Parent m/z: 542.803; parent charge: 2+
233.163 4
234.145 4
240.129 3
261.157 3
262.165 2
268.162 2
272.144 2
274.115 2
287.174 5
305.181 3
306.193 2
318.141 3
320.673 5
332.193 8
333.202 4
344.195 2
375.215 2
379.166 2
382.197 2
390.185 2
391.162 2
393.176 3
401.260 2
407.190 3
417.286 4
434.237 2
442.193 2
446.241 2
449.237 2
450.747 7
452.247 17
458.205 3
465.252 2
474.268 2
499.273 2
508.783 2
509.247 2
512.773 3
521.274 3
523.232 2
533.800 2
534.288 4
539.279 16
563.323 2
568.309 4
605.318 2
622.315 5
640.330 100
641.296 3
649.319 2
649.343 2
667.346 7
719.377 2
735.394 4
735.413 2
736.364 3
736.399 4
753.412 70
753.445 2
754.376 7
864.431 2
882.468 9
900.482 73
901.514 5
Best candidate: ALFLTSFASK
Certainty: 99%
Chemical formula: C52H81N11O14
Cleavages seen: 7 of 9
Protein match: Thioredoxin reductase (CCNA_02964, A0A0H3CAF0)
Location: 165-174
Taxon: Caulobacter vibrioides
Neutral mass: 1083.591 Da
Specificity: one end was not made by the enzyme
Order not fixed by the main ion series: A1-L2, S9-K10
Fragment annotation:
233.163 4 internal LF-28
234.145 4 y2
240.129 3 ?
261.157 3 internal LF
262.165 2 ?
268.162 2 ?
272.144 2 ?
274.115 2 ?
287.174 5 y3-18
305.181 3 y3
306.193 2 ?
318.141 3 ?
320.673 5 y6(2+)
332.193 8 b3
333.202 4 ?
344.195 2 ?
375.215 2 ?
379.166 2 ?
382.197 2 ?
390.185 2 ?
391.162 2 ?
393.176 3 internal SFAS
401.260 2 ?
407.190 3 internal TSFA
417.286 4 ?
434.237 2 y4-18
442.193 2 ?
446.241 2 ?
449.237 2 internal FLTS
450.747 7 y8(2+)
452.247 17 y4
458.205 3 ?
465.252 2 ?
474.268 2 ?
499.273 2 ?
508.783 2 ?
509.247 2 ?
512.773 3 ?
521.274 3 y5-18
523.232 2 ?
533.800 2 prec-18(2+)
534.288 4 prec-17(2+)
539.279 16 y5
563.323 2 ?
568.309 4 ?
605.318 2 ?
622.315 5 y6-18
640.330 100 y6
641.296 3 ?
649.319 2 ?
649.343 2 ?
667.346 7 ?
719.377 2 ?
735.394 4 ?
735.413 2 y7-18
736.364 3 ?
736.399 4 y7-17
753.412 70 y7
753.445 2 ?
754.376 7 ?
864.431 2 ?
882.468 9 y8-18
900.482 73 y8
901.514 5 ?

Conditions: The sample is from Caulobacter vibrioides NA1000. Conditions of this sample: strain: NA1000; medium: PYE. Proteolysis was carried out with trypsin. Run on timsTOF Pro.